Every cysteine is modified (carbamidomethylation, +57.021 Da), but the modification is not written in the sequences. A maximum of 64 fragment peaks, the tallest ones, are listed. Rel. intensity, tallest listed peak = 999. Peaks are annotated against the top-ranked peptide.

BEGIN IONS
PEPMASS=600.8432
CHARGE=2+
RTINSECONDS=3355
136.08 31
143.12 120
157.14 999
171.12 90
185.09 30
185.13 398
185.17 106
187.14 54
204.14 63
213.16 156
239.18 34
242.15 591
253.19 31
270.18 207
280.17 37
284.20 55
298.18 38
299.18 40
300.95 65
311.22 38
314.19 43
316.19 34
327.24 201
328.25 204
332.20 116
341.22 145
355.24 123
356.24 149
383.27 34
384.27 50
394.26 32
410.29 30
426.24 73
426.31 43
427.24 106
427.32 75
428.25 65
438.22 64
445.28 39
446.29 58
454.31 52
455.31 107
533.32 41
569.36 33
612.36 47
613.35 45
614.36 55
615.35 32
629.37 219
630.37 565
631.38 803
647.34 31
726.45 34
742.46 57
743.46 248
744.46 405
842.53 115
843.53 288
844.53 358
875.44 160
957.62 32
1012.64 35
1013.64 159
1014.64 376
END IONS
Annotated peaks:
- 647.34: y5
- 875.44: y7 +PM
- 438.22: y7 2+
- 213.16: b2 +LV
- 185.17: a2
Candidate peptides:
1. LVIPMLTEER (0.90)
PTMs: none
Theoretical neutral mass: 1199.6584 Da
Precursor error: +11.2 ppm
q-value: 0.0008
Measured neutral mass: 1199.672 Da

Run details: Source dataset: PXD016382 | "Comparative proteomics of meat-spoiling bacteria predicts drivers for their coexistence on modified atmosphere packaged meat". Experimental condition: material: bacterial cells; medium: meat simulation medium; time: exponential growth phase. Cleaved with trypsin. Acquisition: HCD on Q Exactive HF-X.